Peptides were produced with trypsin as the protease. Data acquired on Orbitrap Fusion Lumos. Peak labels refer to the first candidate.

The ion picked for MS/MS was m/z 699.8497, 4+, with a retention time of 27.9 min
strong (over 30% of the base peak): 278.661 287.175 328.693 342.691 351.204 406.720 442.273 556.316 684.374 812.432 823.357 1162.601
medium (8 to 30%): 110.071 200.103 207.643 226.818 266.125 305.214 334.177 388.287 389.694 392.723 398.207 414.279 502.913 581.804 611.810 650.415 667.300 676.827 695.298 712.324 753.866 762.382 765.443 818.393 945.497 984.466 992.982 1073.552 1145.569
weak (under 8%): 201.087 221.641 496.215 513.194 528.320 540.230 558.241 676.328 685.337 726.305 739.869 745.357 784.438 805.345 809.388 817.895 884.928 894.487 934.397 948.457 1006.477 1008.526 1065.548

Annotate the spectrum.
110.07 is immonium H, 200.10 is y2-H2O, 201.09 is y2-NH3, 221.64 is b1++, 266.13 is int. HQ, 278.66 is b2++, 305.21 is intact tag, 334.18 is b3-NH3++, 342.69 is b3++, 398.21 is b4-NH3++, 406.72 is b4++, 414.28 is a1, 442.27 is b1, 496.22 is int. TEHQ, 502.91 is b10+++, 513.19 is int. PGNED, 528.32 is a2, 556.32 is b2, 558.24 is int. PTETE, 581.80 is y8++, 611.81 is b8-H2O++, 650.42 is y3, 676.33 is b9-H2O++, 676.83 is b9-NH3++, 684.37 is b3, 685.34 is b9++, 695.30 is int. PTETEH, 745.36 is b10-NH3++, 753.87 is b10++, 765.44 is y4, 784.44 is a4, 809.39 is b11-NH3++, 812.43 is b4, 817.90 is b11++, 818.39 is b11++ isotope, 884.93 is y13-H2O++, 894.49 is y5, 945.50 is int. PGNEDK(tmtpro), 984.47 is y15-NH3++, 992.98 is y15++, 1008.53 is y6, 1065.55 is y7, 1145.57 is y8-NH3, 1162.60 is y8

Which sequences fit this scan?
(tmtpro)-HNQQPTETEHQPGNEDK(tmtpro)QA (prob. 0.99)